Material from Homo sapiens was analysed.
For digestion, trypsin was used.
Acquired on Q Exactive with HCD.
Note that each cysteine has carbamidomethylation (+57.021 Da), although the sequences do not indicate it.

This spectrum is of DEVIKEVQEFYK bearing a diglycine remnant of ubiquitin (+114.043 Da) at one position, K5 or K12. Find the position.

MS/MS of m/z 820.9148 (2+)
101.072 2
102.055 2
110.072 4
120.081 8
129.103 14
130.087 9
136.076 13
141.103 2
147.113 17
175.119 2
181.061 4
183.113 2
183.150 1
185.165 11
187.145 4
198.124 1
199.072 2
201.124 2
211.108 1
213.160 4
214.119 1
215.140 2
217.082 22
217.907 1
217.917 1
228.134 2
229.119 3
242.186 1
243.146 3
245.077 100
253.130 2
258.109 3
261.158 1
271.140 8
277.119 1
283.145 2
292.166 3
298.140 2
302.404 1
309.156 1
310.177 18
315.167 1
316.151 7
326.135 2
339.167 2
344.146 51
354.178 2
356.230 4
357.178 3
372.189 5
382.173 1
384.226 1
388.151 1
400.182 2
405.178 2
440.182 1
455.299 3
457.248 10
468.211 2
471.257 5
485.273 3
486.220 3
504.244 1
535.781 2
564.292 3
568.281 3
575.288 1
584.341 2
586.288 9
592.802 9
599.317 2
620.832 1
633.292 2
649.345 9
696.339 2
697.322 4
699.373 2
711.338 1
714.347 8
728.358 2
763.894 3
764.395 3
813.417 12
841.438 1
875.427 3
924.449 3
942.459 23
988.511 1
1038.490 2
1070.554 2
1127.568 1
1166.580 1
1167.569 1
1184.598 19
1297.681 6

The modification sits at K5, so the peptide is DEVIK[GG]EVQEFYK. There is a fit between y1+ at 147.113, y2+ at 310.177 and y7+ at 942.459 and K5, and none between y1+ at 147.113, y2+ at 310.177 and y7+ at 942.459 and K12.

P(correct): 0.99
Annotated peaks:
245.077	b2+
344.146	b3+
942.459	y7+
217.082	a2+
310.177	y2+
147.113	y1+
129.103	y1-H2O+
136.076	Imm-Y
813.417	y6+
185.165	int(VI-CO)
457.248	y3+
130.087	y1-NH3+
586.288	y4+
649.345	y9++
714.347	y5+
120.081	Imm-F
316.151	a3+
1297.681	y9+
471.257	int(K[GG]EV)
372.189	int(K[GG]E)
697.322	y5-NH3+
356.230	int(IK[GG])
213.160	int(VI)
258.109	int(QE)
357.178	int(EVQ)
924.449	y7-H2O+
455.299	int(VIK[GG])
292.166	y2-H2O+
485.273	int(IK[GG]E)
486.220	int(EVQE)
568.281	y4-H2O+
229.119	int(EV)
339.167	int(EVQ-H2O)
228.134	int(VQ)
696.339	y5-H2O+
584.341	int(EVIK[GG])
201.124	int(EV-CO)
405.178	int(QEF)
101.072	Imm-Q
699.373	b5+
102.055	Imm-E
599.317	int(K[GG]EVQ)
354.178	int(K[GG]E-H2O)
326.135	b3-H2O+
277.119	int(EF)
504.244	int(VQEF)
211.108	int(EV-H2O)
440.182	int(EFY)
1166.580	b9-H2O+